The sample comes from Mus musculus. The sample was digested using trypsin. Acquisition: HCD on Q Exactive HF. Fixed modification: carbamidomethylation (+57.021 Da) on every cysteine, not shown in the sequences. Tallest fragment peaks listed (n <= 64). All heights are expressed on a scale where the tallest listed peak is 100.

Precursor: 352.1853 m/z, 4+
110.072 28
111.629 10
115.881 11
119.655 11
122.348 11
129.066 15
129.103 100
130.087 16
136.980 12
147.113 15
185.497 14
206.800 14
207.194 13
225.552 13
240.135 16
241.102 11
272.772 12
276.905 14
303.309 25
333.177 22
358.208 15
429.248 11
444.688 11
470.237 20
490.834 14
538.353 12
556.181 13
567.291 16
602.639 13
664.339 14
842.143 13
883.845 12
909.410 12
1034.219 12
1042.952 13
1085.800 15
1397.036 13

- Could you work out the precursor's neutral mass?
  It comes to 1404.712 Da, via (m/z − 1.00728) × 4.

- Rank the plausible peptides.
  QKTQQQPPHGEK
Reliability: almost certain, 99%
Competing matches: none found

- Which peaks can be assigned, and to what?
  y1-H2O = 129.103; Imm-H = 110.072; y3 = 333.177; y4 = 470.237; y1-NH3 = 130.087; b2-NH3 = 240.135; y5 = 567.291; b3 = 358.208; y1 = 147.113; y6 = 664.339